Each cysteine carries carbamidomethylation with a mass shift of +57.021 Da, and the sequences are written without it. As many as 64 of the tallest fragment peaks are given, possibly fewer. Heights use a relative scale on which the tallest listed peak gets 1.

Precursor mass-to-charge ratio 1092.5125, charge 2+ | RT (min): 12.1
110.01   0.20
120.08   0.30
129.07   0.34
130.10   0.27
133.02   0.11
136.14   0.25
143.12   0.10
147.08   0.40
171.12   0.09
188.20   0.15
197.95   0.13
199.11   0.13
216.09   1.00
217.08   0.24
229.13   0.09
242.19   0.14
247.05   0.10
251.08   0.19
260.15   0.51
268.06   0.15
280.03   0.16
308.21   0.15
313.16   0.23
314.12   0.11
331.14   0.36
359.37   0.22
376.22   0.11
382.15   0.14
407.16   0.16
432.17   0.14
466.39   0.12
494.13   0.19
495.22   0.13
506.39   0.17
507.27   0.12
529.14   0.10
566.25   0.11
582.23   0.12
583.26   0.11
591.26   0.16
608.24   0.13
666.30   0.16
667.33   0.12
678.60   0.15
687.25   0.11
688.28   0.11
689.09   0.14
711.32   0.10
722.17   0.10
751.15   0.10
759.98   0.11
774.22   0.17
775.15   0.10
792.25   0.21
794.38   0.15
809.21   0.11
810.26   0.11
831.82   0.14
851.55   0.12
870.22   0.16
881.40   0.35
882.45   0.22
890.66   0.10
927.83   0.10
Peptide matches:
1. NTDYNNSPFHISQCFVLK [0.99]
Chemical formula: C97H142N26O30S
Error: -0.1 ppm
Explained intensity: 53%
Bond coverage: 14 of 17
Neutral mass: 2183.010 Da
Identified fragments: immonium H at 110.01, immonium F at 120.08, y1-H2O at 129.07, immonium Y at 136.14, y1 at 147.08, b2 at 216.09, y2-H2O at 242.19, y2 at 260.15, b3-H2O at 313.16, b3 at 331.14, y3 at 359.37, b4 at 494.13, y4 at 506.39, y9^2 at 566.25, b5-NH3 at 591.26, b5 at 608.24, y5 at 666.30, b6 at 722.17, b7-NH3 at 792.25, y6 at 794.38, b7 at 809.21, y7 at 881.40, y7 13C at 882.45

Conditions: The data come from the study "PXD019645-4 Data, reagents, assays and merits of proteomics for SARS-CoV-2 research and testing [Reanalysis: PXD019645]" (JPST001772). Protease used: trypsin. Analysis was carried out on Orbitrap Fusion Lumos. Fragments were measured at unit resolution, so match them within 0.5 m/z.